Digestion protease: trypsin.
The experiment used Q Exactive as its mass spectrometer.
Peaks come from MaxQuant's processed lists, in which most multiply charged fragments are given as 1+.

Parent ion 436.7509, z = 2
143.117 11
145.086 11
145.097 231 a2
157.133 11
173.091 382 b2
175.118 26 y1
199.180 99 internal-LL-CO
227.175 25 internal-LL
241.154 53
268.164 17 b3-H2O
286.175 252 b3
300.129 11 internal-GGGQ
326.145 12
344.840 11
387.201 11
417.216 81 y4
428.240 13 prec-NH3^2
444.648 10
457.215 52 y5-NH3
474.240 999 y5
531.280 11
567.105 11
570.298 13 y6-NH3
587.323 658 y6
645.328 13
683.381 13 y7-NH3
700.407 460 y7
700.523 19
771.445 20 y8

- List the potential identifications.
  #1 TALLGGGQR [almost certain, 99%]

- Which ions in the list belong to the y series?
  y1, y4, y5, y6, y7 and y8.